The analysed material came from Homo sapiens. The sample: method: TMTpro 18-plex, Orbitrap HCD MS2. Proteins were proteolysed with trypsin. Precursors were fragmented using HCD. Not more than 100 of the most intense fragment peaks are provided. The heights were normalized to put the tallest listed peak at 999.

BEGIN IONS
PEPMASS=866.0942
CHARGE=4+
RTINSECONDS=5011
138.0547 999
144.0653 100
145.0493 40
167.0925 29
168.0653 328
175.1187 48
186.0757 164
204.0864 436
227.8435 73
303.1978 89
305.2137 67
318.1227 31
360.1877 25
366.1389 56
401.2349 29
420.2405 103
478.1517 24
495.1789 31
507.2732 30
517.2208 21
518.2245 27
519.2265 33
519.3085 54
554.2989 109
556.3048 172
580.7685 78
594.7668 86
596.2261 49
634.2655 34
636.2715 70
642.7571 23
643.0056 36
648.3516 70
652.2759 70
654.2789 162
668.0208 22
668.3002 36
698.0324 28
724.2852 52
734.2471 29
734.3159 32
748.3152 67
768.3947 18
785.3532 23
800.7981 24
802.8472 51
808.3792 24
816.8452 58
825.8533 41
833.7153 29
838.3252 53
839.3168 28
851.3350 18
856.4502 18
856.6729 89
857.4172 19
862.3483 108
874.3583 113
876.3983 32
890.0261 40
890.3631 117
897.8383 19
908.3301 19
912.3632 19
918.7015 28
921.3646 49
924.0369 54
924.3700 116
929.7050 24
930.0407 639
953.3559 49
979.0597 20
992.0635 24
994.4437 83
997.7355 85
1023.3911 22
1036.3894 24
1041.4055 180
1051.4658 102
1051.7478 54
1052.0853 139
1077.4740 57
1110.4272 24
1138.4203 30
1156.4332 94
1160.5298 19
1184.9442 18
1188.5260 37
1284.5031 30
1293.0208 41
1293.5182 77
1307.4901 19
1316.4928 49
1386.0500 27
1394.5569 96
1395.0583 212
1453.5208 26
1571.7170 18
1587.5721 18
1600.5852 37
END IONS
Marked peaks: 175.1187 (y1 +R), 495.1789 (y3 +C[Carbamidomethyl]C[Carbamidomethyl]), 596.2261 (y4 +T), 724.2852 (y5 +Q), 838.3252 (y6 +N), 953.3559 (y7 +D), 420.2405 (b1 +[TMTpro]-D), 519.3085 (b2 +V), 648.3516 (b3 +E), 808.3792 (b4 +C[Carbamidomethyl]), 994.4437 (b6 +GE), 1051.4658 (b7 +G), 1188.5260 (b8 +H), 594.7668 (b8^2+), 668.3002 (b9^2+ +F), 748.3152 (b10^2+ +C[Carbamidomethyl]), 816.8452 (b11^2+ +H), 874.3583 (b12^2+ +D), 318.1227 (y2-NH3), 478.1517 (y3-NH3), 1160.5298 (a8), 138.0547 (ox HexNAc fragment), 144.0653 (ox HexNAc fragment), 168.0653 (ox HexNAc-2H2O), 186.0757 (ox HexNAc-H2O), 204.0864 (ox HexNAc), 366.1389 (ox HexHexNAc), 862.3483 (Y0^3+), 930.0407 (Y1^3+), 997.7355 (Y2^3+), 1051.7478 (Y3^3+), 1293.0208 (Y0^2+), 1394.5569 (Y1^2+), 305.2137 (tag ion), 1052.0853 (Y3^3+ iso1), 1293.5182 (Y0^2+ iso1), 1395.0583 (Y1^2+ iso1)
Sequence: [TMTpro]-DVEC[Carbamidomethyl]GEGHFC[Carbamidomethyl]HDNQTC[Carbamidomethyl]C[Carbamidomethyl]R carrying about 876 Da of N-glycan of unsettled composition
Probability: 0.90
Measured neutral mass: 3460.348 Da